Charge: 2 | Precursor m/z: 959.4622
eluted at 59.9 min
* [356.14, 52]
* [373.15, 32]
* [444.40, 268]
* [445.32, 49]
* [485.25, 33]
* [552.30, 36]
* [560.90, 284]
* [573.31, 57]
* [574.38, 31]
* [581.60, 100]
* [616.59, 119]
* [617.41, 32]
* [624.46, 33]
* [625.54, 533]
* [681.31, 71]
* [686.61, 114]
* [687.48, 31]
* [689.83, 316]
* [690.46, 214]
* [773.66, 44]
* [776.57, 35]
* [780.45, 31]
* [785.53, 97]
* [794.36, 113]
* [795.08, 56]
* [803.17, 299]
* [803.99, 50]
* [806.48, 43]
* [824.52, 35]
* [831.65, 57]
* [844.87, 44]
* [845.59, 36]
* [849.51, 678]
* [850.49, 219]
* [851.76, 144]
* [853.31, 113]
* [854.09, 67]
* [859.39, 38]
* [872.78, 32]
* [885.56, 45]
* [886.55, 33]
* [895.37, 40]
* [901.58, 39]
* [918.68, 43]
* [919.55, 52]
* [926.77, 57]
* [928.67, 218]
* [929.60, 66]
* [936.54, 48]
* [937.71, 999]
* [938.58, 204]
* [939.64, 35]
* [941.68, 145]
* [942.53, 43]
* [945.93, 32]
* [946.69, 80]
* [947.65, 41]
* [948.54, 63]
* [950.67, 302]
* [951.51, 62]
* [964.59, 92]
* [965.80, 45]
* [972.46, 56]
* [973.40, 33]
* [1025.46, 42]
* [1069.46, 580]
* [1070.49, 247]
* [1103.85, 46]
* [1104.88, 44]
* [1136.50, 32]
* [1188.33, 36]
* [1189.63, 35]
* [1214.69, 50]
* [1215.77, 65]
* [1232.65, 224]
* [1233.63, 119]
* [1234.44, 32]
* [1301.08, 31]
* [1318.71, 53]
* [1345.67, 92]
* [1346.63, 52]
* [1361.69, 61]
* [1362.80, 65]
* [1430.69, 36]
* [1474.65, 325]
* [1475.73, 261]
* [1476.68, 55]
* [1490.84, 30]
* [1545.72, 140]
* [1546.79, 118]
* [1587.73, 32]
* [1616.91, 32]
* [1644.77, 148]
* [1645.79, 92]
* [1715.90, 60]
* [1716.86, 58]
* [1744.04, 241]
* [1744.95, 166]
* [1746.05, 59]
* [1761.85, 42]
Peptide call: (-17.03)-QTTPEEERDYLEAVVR, 99%
Calculated mass: 1916.9116 Da
Share of listed intensity explained: 51%
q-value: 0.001
Neutral mass: 1916.910 Da
Stretches of unproven order: Q1-T3, P4-E5, V15-R16
Interpreted peaks:
373.15	y3
444.40	y4
445.32	y4 M+1
560.90	y9^2+
573.31	y5
625.54	y10^2+
686.61	y6
687.48	y6 M+1
689.83	y11^2+
780.45	b7-18
803.17	y13^2+
849.51	y7
850.49	y7 M+1
950.67	parent-18^2+
964.59	y8
1069.46	b9
1070.49	b9 M+1
1232.65	y10-17 or b10
1345.67	b11
1346.63	b11 M+1
1361.69	y11-17
1362.80	y11-17 M+1
1474.65	b12
1475.73	b12 M+1
1490.84	y12-17
1545.72	b13
1546.79	b13 M+1
1587.73	y13-17
1644.77	b14
1645.79	b14 M+1

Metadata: Metaproteomics of a methanogenic limonene-degrading enrichment culture containing Methanosaeta and the Omnitrophica (OP3) epibiont Candidatus Velamenicoccus archaeovorus, to study its predatory metabolism. Two replicate cultures were split by differential centrifugation into three cell fractions (10kS cells, 100S aggregates, 100S cells), each separated by SDS-PAGE into 10 gel slices. Sample details: run type: fraction series; organism: Methanosaeta and Candidatus Velamenicoccus archaeovorus (enrichment culture); material: cells; medium: methanogenic medium with limonene as carbon source; fraction: gel slice 10. The protease used was trypsin. For these measurements the instrument was LTQ Orbitrap Velos and fragmentation was done by CID. Expect fragment mass errors of up to 0.5 m/z.